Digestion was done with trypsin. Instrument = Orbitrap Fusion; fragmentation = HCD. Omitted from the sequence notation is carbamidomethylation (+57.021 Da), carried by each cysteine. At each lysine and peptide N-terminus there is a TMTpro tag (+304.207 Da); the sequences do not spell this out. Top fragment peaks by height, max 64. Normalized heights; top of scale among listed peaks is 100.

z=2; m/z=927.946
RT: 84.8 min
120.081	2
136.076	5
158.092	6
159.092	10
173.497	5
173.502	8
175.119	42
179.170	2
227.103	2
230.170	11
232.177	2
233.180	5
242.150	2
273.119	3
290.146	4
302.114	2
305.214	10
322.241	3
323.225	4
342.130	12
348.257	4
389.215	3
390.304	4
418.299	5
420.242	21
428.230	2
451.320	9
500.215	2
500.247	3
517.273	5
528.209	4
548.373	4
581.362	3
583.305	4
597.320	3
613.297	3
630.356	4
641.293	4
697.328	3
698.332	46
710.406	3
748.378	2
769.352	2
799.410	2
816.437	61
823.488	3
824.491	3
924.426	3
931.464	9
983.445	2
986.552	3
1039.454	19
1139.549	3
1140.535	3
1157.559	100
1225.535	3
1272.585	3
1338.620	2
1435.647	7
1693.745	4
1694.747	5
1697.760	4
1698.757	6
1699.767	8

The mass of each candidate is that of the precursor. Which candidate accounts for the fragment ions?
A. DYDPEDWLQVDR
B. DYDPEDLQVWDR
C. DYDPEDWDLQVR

Select A (DYDPEDWLQVDR). Matched b and y ion counts: 17 for A, 12 for B and 13 for C.

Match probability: 99%
Peak labels:
- imm(Y), 136.076
- y1-NH3, 158.092
- imm(W), 159.092
- y1, 175.119
- int. PE, 227.103
- int. LQ, 242.150
- y2-NH3, 273.119
- y2, 290.146
- int. DW, 302.114
- tag ion, 305.214
- int. DPE, 342.130
- y3, 389.215
- b1, 420.242
- int. WLQ, 428.230
- y4-NH3, 500.247
- y4, 517.273
- int. PEDW, 528.209
- b2, 583.305
- y5, 630.356
- int. PEDWL, 641.293
- b3, 698.332
- int. PEDWLQ, 769.352
- y6-NH3, 799.410
- y6, 816.437
- b5, 924.426
- y7, 931.464
- b6, 1039.454
- y9-H2O, 1139.549
- y9-NH3, 1140.535
- y9, 1157.559
- b7, 1225.535
- y10, 1272.585
- b8, 1338.620
- y11, 1435.647